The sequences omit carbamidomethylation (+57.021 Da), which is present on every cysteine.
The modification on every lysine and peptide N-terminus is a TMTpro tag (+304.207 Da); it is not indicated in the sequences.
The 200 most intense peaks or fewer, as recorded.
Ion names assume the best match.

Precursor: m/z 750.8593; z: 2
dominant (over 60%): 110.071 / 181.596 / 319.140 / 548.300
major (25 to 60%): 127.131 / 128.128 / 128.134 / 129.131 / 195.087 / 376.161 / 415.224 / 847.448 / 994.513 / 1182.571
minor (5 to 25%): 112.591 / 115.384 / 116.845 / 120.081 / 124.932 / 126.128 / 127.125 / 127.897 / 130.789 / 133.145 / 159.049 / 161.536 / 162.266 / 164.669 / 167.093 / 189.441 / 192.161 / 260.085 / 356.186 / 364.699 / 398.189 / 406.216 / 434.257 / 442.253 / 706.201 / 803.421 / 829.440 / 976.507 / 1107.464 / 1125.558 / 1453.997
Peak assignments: [(110.071, "Imm-H"), (120.081, "Imm-F"), (126.128, "reporter ion"), (127.125, "reporter ion"), (127.131, "reporter ion"), (128.128, "reporter ion"), (128.134, "reporter ion"), (129.131, "reporter ion"), (133.145, "reporter ion"), (167.093, "internal GH-CO"), (195.087, "internal GH"), (319.140, "y2"), (376.161, "y3"), (434.257, "b1"), (548.300, "b2"), (829.440, "b5-H2O"), (847.448, "b5"), (976.507, "b6-H2O"), (994.513, "b6"), (1125.558, "b7"), (1182.571, "b8")]
Top candidate: ENPTTFMGHY - 99%
Chemical formula: C61[13C]7H98N14[15N]2O20S
Share of listed intensity explained: 65%
Bonds covered: 6 of 9
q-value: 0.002
Organism: Mus musculus
Peptide ends: one end was not made by the enzyme

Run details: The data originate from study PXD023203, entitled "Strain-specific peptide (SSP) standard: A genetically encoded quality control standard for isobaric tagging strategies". Sample origin: Mus musculus. A TMTpro 16-plex reference sample built from liver proteomes of eight genetically divergent mouse strains serves as a standard to measure reporter-ion interference, using peptides carrying strain-specific missense variants. The same mixed standard was injected in triplicate with three acquisition methods (high-resolution MS2, SPS-MS3, real-time-search MS3), each with and without FAIMS ion mobility. Sample details: material: liver; mixed channels: liver from 8 mouse strains (129S1/SvImJ, A/J, C57BL/6J, CAST/EiJ, NOD/ShiLtJ, NZO/HlLtJ, PWK/PhJ, WSB/EiJ). Digestion: trypsin. The instrument in this experiment was Orbitrap Eclipse; ions were fragmented by HCD.